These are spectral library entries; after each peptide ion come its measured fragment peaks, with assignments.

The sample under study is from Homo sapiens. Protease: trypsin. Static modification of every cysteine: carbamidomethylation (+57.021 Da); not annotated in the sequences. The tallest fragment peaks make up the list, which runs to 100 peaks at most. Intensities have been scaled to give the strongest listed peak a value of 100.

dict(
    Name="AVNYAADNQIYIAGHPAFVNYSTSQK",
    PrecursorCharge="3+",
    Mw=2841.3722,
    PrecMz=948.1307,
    masses=[1241.6136,285.1555,250.1181,278.1129,1506.7352,1435.6904,1198.0902,349.1503,1162.5704,448.2193,1127.5634,1782.8921,1127.0457,827.3899,519.2573,216.2780,420.1837,892.4461,1154.5624,1619.8223,420.2281,403.1496,550.2878,362.2034,768.4551,216.2513,1378.6624,926.4498,214.1184,332.1229,1069.5345,705.3171,1083.5127,474.2364,1243.6025,1128.0311,891.9340,358.1365,542.2589,1620.7865,1190.0663,235.1075,502.2289,872.4033,500.2072,233.0925,1280.1080,713.3383,664.3189,613.2885,1337.1332,753.8739,1215.6058,1013.0205,759.3238,1508.7169,240.1344,1012.4813,1084.4957,429.1732,243.1083,1114.5652,311.1702,912.5066,257.1595,1073.5287,463.2499,207.1122,584.3708,356.1936,801.3771,242.1140,483.1821,514.2736,386.1302,306.1452,403.2071,266.1238,471.2197,810.9150,930.4270,1223.5944,535.2117,318.1405,258.1466,1167.5457,810.3947,285.1914,1279.6016,1317.6112,889.4335,1362.6383,381.1411,1896.9398,818.3986,1319.5854,275.1713,1303.9135,873.3954,289.1548],
    heights=[100,94,56,38,35,32,31,29,28,22,22,21,17,17,17,16,16,15,14,14,14,14,13,11,11,11,10,10,10,10,9,9,9,9,9,9,9,9,9,9,9,8,8,8,8,8,8,7,7,7,7,7,7,7,7,6,6,6,6,6,6,6,6,6,6,6,6,6,6,6,6,6,6,6,5,5,5,5,5,5,5,5,5,5,5,5,5,5,5,4,4,4,4,4,4,4,4,4,4,4],
    assignment=["y11","b3","internal-NY-CO","internal-NY","y14","y13","y22++","internal-NYA","y21++","b4","","y16","y20++","y7","b5","","","","","y15","","","y5","y3","","","y12","y8","internal-VN","","y19++","b7","","","","","y16++","internal-DNQ","","","","internal-YA","b5-NH3","","","","y23++ M+1","y6","","","","y14++","","","","","","","","internal-ADNQ","internal-NQ","","","","a3","y9","y4","internal-YA-CO","","internal-NQI","b15++","","","","","internal-YAA","","internal-AGH","internal-DNQI","","","y11-H2O","","","y2-NH3","","","","y23++","","","","","","","","y2","","",""]
)
P(correct): 99%

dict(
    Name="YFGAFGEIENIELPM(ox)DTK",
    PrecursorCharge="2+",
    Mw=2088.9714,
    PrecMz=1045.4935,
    masses=[607.2759,543.2808,368.1599,720.3574,283.1451,276.1349,311.1396,336.0705,439.1992,641.8444,849.4058,248.1602,1282.6715,1113.0834,411.2021,175.1192,609.2703,1206.5684,363.1875,1504.7345,1113.5695,1441.7139,541.2442,741.3640,656.3583,558.2749,1440.7050,1938.8625,1283.7013,360.1204,1254.6179,785.3906,616.2848,772.3308,458.1676,880.4402,306.9349,205.0974,461.7586,202.0905,570.3509,377.4712,514.1323],
    heights=[100,44,33,24,20,19,19,17,16,13,13,12,12,12,11,11,11,11,11,11,10,10,10,9,9,9,9,8,8,8,8,8,8,7,7,7,7,6,6,6,6,6,6],
    assignment=["y5","y5-CH4SO","b3","y6","a2","internal-FGA","b2","","b4","","y7","y2","","","a4","","","","y3","y13","","","","","y6-CH4SO","","","","","internal-PM(ox)D","","","","b7","","","","internal-FG","","","","",""]
)
P(correct): 95%